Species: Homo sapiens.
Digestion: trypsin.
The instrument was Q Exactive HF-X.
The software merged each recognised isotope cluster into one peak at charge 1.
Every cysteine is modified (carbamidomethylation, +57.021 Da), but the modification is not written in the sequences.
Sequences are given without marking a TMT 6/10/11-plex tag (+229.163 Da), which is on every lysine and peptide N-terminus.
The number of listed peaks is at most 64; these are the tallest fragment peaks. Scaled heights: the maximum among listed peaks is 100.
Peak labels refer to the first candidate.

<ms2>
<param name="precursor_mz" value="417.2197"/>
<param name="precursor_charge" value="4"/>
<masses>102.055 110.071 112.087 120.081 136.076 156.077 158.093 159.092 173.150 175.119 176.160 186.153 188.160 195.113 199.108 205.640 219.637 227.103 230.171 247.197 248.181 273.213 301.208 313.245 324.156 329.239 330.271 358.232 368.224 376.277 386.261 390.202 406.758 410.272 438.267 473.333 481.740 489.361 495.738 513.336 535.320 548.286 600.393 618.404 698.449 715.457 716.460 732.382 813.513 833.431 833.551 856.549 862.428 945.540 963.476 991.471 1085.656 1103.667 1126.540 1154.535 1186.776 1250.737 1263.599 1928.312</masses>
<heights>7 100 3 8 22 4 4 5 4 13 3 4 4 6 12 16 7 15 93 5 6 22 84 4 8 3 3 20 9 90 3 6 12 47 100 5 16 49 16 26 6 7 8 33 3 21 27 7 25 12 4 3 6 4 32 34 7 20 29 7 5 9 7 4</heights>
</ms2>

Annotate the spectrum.
376.277 = y1, 513.336 = y2, 390.202 = b1, 732.382 = b3, 495.738 = b5^2, 548.286 = a2, 833.431 = prec^2, 102.055 = imm. E, 110.071 = imm. H, 112.087 = imm. R-NH3, 136.076 = imm. Y, 159.092 = imm. W, 230.171 = tag ion

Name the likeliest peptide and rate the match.
CWREEYHK - near certain

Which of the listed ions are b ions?
b1, b3 and b5.

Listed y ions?
y1 and y2.

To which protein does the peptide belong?
Rab5 GDP/GTP exchange factor (RABGEF1, Q9UJ41), residues 38 to 45.